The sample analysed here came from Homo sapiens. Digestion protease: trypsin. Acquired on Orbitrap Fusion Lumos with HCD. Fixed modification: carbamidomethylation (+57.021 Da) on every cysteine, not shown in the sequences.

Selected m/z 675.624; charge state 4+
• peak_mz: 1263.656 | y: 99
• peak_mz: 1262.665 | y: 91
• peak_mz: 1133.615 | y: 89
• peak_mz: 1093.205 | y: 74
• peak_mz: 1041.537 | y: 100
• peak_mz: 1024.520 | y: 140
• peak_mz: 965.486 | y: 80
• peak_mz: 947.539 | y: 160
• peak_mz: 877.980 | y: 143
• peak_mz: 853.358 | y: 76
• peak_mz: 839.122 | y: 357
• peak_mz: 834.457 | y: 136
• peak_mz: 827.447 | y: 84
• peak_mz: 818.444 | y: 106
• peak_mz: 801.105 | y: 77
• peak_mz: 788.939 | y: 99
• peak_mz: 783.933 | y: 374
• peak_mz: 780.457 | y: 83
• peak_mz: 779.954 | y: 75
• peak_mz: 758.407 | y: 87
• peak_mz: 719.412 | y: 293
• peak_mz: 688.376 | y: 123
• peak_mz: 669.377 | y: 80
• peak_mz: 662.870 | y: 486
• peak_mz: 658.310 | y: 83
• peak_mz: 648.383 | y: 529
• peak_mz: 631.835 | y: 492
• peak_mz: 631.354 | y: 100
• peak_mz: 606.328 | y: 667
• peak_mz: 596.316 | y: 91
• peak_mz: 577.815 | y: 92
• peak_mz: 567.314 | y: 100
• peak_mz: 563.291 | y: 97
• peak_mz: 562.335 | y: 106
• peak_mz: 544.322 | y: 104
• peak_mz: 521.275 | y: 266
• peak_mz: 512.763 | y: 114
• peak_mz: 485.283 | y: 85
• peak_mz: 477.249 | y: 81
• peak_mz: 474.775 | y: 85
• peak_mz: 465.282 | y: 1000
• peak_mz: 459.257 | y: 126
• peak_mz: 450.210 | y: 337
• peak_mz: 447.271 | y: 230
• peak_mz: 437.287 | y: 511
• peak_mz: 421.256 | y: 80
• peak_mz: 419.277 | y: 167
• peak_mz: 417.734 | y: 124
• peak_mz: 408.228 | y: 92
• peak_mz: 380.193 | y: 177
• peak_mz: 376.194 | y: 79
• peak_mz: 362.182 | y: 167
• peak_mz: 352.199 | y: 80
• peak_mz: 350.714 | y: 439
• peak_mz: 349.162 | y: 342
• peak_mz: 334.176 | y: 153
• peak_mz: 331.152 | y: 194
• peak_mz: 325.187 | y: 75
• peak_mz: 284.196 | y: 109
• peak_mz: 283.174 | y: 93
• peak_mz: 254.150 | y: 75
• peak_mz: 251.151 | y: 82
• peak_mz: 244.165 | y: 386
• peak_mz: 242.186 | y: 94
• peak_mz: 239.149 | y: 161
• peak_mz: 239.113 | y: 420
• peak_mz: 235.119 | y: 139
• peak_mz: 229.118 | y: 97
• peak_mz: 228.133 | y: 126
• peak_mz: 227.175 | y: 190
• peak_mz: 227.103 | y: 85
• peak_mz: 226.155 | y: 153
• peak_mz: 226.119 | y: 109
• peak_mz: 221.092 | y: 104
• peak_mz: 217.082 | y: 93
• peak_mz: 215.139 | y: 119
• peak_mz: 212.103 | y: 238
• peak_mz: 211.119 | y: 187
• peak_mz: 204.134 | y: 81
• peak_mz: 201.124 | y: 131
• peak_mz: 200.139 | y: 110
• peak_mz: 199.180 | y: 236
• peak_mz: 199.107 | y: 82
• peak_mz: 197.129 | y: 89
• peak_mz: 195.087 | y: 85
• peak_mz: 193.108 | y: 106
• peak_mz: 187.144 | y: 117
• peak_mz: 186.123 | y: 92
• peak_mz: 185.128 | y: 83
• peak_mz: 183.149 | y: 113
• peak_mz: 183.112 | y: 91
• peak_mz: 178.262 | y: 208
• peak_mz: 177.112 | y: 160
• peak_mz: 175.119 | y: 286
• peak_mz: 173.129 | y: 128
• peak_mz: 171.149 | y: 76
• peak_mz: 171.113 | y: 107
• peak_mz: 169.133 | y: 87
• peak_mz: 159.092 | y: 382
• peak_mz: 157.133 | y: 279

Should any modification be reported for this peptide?
No, nothing to report.

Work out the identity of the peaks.
175.119 y1; 350.714 y5++; 408.228 y6++; 1041.537 y8; 521.275 y8++; 577.815 y9++; 606.328 y10++; 662.870 y11++; 719.412 y12++; 783.933 y13++; 801.105 y19+++; 839.122 y20+++; 185.128 b2; 834.457 b7; 417.734 b7++; 947.539 b8; 1133.615 b9; 567.314 b9++; 1262.665 b10; 631.835 b10++; 688.376 b11++; 459.257 b11+++; 1024.520 y8-NH3; 512.763 y8-NH3++; 157.133 a2; 284.196 int(LIG); 159.092 immonium W

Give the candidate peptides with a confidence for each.
ALNHLREIWELIGIPEDQRLQR
Conf.: secure
Other contenders: none

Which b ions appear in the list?
b2, b7, b8, b9, b10 and b11.

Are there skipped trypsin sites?
The missed-cleavage count is 2, with no cut after R6 and R19.